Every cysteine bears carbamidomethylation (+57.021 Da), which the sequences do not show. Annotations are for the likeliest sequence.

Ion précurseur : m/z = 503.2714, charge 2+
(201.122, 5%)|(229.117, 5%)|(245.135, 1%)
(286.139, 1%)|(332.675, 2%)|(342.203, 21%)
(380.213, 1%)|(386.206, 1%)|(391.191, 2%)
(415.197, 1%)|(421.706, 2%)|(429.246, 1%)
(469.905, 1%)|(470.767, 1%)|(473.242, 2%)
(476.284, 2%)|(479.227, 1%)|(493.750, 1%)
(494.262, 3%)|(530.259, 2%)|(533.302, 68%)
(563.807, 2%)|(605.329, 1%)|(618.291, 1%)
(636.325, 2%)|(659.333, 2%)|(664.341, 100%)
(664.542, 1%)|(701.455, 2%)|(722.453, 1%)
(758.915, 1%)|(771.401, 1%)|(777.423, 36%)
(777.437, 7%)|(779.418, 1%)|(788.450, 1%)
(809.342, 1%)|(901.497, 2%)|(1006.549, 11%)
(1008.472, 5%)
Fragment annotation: 476.284 [y3 +SK[+86.0368]R]; 533.302 [y4 +G]; 664.341 [y5 +M]; 332.675 [y5²⁺]; 777.423 [y6 +L]; 229.117 [b2 +DL]; 342.203 [b3 +L]; 473.242 [b4 +M]; 530.259 [b5 +G]; 380.213 [y6-H2O²⁺]; 201.122 [a2]; 494.262 [precursor-H2O²⁺]
Peptide call: DLLMGSK[+86.0368]R - 90%
Intensity explained: 81%
Backbone bonds with an ion: 4 of 7
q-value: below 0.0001
Measured neutral mass: 1004.528 Da
Residues the ladder does not order: D1-L2, S6-R8

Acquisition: The specimen is from Mus musculus. Kidney tissue ground in liquid nitrogen and lysed in 8 M urea with deacetylase inhibitors (NAM, TSA). Proteins reduced with DTT, alkylated with iodoacetamide and digested with trypsin. Lactyl-lysine peptides enriched, analysed by LC-MS/MS on a timsTOF Pro. Recorded for this sample: material: kidney. Digestion: trypsin. Which instrument? timsTOF Pro. Fragment peaks have been charge-reduced to 1+ wherever their charge could be determined.